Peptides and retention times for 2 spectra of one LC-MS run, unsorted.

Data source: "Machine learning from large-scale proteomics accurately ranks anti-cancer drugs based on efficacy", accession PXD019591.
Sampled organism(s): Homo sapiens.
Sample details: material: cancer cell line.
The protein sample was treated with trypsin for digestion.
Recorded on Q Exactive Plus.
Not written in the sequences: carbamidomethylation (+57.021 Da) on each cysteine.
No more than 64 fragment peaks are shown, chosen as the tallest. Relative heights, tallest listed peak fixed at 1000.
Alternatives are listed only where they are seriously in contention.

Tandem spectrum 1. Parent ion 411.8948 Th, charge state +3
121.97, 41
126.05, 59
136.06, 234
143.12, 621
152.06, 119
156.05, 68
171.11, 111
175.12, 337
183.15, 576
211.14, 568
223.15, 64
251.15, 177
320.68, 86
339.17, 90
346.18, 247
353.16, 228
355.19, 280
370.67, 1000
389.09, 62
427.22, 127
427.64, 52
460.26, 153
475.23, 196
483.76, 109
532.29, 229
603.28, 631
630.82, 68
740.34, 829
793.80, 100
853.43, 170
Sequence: AVPLIHQEGNR
How sure: 0.99
Other contenders: -
Peaks accounted for: a2 at 143.12 | b2 at 171.11 | y1 at 175.12 | internal PL-CO at 183.15 | internal PL at 211.14 | internal IH-CO at 223.15 | internal IH at 251.15 | y3 at 346.18 | y9+++ at 355.19 | y6++ at 370.67 | y7++ at 427.22 | y4 at 475.23 | y8++ at 483.76 | y9++ at 532.29 | y5 at 603.28 | y6 at 740.34 | y7 at 853.43
tR = 31.0 min

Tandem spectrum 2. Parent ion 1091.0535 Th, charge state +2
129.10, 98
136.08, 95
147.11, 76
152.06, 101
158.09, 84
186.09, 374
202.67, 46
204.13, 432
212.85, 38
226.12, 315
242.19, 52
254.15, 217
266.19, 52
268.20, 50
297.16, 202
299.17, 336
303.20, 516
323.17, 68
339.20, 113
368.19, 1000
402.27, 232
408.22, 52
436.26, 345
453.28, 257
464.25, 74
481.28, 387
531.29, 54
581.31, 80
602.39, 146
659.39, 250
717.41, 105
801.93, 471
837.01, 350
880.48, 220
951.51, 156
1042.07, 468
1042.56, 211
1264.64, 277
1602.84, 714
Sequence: NAIS[+79.9663]LPQLNQAAYDSLVVGK
How sure: 0.99
Other contenders: -
Peaks accounted for: y1-H2O at 129.10 | imm(Y) at 136.08 | y1 at 147.11 | a2 at 158.09 | b2 at 186.09 | y2 at 204.13 | internal PQ at 226.12 | b3 at 299.17 | y3 at 303.20 | internal LPQ at 339.20 | b4-H3PO4 at 368.19 | y4 at 402.27 | b5-H3PO4 at 481.28 | y6 at 602.39 | y7 at 717.41 | y15++ at 801.93 | y8 at 880.48 | y9 at 951.51 | y12 at 1264.64 | y15 at 1602.84
tR = 69.8 min